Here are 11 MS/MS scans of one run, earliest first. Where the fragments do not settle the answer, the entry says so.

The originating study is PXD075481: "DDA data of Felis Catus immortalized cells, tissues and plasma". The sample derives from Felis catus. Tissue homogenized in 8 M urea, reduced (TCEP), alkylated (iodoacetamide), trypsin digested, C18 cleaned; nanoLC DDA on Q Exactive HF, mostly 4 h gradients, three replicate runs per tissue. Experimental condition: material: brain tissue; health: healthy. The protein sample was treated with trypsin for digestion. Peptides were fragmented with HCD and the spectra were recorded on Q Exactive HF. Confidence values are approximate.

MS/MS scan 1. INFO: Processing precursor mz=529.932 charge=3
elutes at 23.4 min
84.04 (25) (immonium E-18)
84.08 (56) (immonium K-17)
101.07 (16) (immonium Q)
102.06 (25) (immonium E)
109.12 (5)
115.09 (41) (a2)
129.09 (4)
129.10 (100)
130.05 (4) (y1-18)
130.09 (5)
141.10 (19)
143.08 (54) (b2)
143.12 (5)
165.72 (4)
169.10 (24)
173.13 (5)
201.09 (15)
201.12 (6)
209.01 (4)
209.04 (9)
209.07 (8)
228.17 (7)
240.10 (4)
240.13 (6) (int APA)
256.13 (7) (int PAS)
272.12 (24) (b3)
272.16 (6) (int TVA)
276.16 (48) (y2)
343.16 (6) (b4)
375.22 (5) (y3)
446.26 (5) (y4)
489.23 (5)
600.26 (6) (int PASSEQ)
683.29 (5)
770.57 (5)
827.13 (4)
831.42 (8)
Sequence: AAEAPASSEQTVAVKE [0.90]
Chemical formula: C66H110N18O27 | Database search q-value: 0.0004 | From protein: Brain abundant membrane attached signal protein 1 (BASP1, A0ABI7YMM6) | Order taken from the database: P5-V12, K15-E16

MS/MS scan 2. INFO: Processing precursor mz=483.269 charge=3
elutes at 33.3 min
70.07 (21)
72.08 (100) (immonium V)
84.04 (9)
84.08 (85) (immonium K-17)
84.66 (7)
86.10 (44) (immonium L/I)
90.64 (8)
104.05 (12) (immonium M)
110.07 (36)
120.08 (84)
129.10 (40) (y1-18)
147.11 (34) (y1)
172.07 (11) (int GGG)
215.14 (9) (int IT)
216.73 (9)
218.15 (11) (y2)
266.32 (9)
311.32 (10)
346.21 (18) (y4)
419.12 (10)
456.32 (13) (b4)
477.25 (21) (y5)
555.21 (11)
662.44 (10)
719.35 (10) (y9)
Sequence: KITLVSSGGGAMGAAK [0.90]
Chemical formula: C61H110N18O20S | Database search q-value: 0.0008 | From protein: Flotillin (FLOT1, A0ABI8A189) | Order taken from the database: K1-L4, V5-S7, G8-A11, G13-A14

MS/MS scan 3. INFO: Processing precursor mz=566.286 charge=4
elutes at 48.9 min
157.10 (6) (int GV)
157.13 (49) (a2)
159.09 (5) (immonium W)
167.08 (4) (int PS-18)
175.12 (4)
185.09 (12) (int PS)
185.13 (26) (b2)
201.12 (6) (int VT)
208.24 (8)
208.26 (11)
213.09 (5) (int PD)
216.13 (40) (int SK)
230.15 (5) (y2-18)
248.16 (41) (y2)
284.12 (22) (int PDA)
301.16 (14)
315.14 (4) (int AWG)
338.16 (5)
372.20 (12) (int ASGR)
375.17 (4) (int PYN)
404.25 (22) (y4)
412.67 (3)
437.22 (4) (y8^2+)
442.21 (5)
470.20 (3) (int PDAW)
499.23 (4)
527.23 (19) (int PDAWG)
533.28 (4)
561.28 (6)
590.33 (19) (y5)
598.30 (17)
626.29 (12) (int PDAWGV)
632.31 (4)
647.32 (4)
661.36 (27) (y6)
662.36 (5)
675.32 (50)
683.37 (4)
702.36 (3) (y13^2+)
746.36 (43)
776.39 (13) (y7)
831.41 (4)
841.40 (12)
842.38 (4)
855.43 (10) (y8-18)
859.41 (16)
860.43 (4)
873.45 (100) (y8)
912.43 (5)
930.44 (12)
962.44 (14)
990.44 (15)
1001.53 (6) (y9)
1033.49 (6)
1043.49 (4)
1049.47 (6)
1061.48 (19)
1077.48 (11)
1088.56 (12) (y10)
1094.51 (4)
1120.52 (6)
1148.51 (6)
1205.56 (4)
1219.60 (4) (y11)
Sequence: IASGRPYNPSMSKPDAWGVTK [0.99]
Chemical formula: C100H156N28O30S | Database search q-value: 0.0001 | From protein: Betaine--homocysteine S-methyltransferase 1 (BHMT, A0ABI7YFE4) | Order taken from the database: I1-A2, S3-N8, P9-S10, G18-V19, T20-K21

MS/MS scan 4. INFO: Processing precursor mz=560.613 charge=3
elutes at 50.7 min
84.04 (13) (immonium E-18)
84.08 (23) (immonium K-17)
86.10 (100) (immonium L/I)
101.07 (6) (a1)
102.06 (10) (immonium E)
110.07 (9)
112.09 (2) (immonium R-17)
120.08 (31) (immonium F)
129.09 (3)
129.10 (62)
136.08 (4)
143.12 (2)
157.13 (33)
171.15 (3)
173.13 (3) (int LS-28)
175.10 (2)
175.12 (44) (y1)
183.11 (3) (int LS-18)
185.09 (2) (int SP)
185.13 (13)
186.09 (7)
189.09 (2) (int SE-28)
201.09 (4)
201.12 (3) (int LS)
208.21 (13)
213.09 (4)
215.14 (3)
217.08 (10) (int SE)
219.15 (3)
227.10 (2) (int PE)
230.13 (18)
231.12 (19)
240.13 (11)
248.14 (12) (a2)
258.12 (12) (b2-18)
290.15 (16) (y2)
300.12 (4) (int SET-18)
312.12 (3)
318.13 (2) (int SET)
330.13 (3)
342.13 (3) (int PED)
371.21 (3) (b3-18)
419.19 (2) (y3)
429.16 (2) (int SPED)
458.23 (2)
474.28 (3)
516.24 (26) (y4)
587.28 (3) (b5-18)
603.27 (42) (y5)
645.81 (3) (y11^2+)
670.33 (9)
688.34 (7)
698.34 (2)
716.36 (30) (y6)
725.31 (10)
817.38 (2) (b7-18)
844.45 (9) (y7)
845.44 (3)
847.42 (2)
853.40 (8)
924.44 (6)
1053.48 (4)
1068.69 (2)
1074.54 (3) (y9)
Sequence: QFLSETEKLSPEDR selected as M+1 [0.90]
Chemical formula: C72H115N19O27 | Order taken from the database: Q1-L3, S4-E5, T6-E7

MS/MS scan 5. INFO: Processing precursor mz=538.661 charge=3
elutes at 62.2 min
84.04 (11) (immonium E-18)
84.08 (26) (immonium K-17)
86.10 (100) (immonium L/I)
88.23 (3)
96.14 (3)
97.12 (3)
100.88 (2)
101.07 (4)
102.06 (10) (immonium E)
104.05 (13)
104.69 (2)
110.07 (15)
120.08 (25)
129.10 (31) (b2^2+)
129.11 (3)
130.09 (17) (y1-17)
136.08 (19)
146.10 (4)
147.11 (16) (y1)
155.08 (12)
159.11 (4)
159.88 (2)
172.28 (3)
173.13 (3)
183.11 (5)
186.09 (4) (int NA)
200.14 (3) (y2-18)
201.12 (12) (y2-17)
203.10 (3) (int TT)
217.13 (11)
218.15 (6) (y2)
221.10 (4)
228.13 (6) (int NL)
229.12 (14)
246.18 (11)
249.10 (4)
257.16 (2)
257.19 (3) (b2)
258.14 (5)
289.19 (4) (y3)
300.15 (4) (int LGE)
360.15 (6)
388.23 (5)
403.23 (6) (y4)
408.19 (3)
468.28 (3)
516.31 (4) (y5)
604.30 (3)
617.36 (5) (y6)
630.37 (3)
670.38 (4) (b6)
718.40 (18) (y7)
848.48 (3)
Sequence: KKNLGELITTLNAAK [0.99]
Chemical formula: C71H128N20O22 | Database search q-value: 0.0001 | From protein: Triosephosphate isomerase (USP5, A0ABI7XRR2) | Order taken from the database: N3-E6

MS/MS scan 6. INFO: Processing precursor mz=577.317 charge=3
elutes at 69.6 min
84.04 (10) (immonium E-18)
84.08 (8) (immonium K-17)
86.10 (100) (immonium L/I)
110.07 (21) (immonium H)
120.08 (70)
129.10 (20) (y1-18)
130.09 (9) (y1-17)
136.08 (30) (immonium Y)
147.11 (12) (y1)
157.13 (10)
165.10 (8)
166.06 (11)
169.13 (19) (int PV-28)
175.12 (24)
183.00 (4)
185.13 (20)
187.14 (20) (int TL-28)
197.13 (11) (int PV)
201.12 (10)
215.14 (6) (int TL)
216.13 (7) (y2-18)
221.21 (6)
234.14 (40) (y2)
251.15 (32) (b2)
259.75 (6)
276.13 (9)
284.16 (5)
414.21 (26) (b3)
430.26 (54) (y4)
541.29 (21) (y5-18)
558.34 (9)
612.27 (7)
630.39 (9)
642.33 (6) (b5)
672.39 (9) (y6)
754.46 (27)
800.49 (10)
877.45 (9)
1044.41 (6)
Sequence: IHYLDTTTLIEPVSK [0.99]
Chemical formula: C79H128N18O25 | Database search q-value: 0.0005 | From protein: Adapter molecule crk (CRK, A0ABI8AMH7) | Order taken from the database: I1-H2, L4-D5, T6-L9, I10-E11, P12-V13

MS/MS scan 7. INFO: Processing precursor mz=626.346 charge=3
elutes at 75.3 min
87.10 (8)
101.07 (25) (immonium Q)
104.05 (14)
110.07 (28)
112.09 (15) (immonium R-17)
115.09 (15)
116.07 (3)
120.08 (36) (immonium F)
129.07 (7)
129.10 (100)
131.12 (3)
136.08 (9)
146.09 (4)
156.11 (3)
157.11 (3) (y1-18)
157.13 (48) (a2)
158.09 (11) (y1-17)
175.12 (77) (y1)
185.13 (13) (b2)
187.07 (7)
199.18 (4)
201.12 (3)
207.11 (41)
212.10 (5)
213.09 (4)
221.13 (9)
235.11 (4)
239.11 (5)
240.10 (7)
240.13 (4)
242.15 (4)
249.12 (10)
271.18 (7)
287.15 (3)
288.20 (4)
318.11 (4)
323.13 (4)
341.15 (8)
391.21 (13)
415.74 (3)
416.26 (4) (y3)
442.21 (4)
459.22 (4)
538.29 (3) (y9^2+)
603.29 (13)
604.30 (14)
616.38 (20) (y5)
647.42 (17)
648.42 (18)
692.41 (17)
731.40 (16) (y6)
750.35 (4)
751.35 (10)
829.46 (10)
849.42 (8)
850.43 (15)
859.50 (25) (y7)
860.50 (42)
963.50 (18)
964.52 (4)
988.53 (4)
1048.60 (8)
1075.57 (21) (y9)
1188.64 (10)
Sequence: ALQQTFLSEKDSLLQR [0.95]
Chemical formula: C82H137N23O27 | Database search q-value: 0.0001 | From protein: Plectin (PYGM, A0ABI7VTX6) | Order taken from the database: A1-L2, Q3-L7, S8-E9, S12-L13, L14-Q15
Likely also present: SFRPDFVLIR [z=2] - b2 (235.11), y2 (288.20), b3 (391.21), y5 (647.42), b6 (750.35), b7 (849.42)

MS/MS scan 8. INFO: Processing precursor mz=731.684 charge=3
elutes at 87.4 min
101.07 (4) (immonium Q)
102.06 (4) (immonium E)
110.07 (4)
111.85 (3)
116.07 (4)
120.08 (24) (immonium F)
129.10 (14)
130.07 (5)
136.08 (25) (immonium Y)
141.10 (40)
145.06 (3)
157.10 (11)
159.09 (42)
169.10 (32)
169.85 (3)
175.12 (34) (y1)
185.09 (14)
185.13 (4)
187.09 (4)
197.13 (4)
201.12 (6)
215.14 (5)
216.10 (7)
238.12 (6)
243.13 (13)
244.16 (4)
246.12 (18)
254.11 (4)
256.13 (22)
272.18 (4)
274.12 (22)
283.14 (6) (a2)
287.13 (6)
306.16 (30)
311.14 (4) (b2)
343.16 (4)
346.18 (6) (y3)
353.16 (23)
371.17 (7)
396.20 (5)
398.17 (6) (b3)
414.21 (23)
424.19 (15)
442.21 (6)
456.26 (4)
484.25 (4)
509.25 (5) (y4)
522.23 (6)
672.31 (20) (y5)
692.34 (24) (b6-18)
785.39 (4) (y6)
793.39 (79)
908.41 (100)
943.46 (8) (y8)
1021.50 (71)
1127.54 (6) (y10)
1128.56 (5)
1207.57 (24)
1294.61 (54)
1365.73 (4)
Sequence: FYSQAIELNPSSAIYYGNR [0.99]
Chemical formula: C100H145N25O31 | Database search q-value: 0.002 | From protein: Serine/threonine-protein phosphatase (PPP5C, A0ABI8A694) | Order taken from the database: F1-Y2, Q4-N9, P10-S11, S12-A13, G17-N18
Likely also present: APSWIDTGLSEMR [z=2] - b2 (169.10), b3 (256.13), y2 (306.16), y4 (522.23), y7 (793.39), y8 (908.41), y9 (1021.50), y10 (1207.57), y11 (1294.61)

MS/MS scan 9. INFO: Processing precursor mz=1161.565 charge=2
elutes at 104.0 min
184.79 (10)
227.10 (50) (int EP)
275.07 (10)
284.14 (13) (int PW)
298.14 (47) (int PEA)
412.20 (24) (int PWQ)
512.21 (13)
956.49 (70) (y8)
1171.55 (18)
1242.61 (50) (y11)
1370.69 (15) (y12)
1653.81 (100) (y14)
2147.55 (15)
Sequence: ELEPEAPWQASQPWEQALGR [0.60]

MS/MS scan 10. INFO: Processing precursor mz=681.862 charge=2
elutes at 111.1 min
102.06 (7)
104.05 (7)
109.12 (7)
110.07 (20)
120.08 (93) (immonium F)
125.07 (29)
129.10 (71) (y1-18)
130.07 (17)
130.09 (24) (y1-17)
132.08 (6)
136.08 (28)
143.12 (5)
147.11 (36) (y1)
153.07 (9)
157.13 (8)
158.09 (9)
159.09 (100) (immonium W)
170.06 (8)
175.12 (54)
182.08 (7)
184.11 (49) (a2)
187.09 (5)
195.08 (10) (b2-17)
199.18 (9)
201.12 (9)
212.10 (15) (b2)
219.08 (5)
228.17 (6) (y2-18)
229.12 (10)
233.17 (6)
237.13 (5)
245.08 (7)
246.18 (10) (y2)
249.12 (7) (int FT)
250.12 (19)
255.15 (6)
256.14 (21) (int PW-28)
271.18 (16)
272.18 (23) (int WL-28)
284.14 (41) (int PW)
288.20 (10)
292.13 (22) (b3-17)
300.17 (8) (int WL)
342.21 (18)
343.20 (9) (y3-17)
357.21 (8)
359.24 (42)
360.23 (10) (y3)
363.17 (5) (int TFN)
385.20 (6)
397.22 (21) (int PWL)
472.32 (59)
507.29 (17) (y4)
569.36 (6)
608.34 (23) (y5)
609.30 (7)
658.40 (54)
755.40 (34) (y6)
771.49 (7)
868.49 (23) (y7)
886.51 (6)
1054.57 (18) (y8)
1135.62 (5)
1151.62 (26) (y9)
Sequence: NPPWLFTFNVK [0.99]
Chemical formula: C68H95N15O15 | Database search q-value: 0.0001 | From protein: FERM domain-containing protein (EPB41L2, A0ABI7X4X9) | Order taken from the database: N1-P2

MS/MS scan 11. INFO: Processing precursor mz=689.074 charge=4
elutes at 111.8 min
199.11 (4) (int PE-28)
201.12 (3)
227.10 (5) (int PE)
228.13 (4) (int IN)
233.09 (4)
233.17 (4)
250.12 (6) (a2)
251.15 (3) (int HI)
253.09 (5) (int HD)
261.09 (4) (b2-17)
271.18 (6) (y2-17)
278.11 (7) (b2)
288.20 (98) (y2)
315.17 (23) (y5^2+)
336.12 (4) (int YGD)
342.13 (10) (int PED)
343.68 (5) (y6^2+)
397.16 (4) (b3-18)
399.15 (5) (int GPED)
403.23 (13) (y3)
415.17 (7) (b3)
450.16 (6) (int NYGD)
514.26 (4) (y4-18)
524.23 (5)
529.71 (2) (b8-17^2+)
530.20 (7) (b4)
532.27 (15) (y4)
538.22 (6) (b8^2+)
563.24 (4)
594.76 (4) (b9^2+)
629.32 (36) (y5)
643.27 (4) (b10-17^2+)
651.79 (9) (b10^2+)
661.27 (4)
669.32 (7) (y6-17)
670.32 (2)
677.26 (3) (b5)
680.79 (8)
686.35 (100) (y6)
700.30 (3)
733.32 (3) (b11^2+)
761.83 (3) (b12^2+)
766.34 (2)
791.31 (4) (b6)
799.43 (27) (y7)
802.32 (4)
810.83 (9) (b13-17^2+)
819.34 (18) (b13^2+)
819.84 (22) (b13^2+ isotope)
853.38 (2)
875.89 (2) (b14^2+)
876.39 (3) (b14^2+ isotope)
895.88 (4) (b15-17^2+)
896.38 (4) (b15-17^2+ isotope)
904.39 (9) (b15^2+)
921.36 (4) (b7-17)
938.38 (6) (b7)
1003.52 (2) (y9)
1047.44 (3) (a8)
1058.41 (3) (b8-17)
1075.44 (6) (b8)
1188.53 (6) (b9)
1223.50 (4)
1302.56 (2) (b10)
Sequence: YNHDFNFHINYGDLGFLGPEDLR [0.99]
Chemical formula: C127H173N33O37 | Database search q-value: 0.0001 | From protein: Hypoxia up-regulated protein 1 (HYOU1, A0ABI7ZPE1) | Order taken from the database: Y1-N2, L22-R23